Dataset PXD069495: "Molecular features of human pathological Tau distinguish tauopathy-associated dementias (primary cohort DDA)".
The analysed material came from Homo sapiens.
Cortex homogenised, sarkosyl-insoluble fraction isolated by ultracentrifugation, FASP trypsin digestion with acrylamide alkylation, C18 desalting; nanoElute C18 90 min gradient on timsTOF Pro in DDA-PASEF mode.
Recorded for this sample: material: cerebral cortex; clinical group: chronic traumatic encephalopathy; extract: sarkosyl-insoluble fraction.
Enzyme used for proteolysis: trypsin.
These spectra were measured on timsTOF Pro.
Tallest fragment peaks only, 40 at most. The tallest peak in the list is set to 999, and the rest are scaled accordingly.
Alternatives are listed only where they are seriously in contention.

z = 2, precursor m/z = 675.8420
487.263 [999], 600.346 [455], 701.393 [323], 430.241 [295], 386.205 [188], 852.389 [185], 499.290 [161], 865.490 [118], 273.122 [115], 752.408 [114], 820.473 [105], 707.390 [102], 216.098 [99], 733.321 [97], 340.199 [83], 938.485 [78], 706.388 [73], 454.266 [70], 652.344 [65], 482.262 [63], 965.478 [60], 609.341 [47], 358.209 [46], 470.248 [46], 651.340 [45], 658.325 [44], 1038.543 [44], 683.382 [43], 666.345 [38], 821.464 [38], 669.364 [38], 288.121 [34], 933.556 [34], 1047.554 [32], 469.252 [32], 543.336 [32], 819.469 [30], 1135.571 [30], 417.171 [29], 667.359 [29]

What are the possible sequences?
NTGIIC(triox)TIGPASR, 90%

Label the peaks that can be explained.
ion	m/z
b2	216.098
b3	273.122
a4	358.209
b4	386.205
y4	430.241
y5-H2O	469.252
b5-NH3	482.262
y5	487.263
b5	499.290
y6	600.346
y7-H2O	683.382
y7	701.393
b7-H2O	733.321
y8	852.389
y9	965.478
y11	1135.571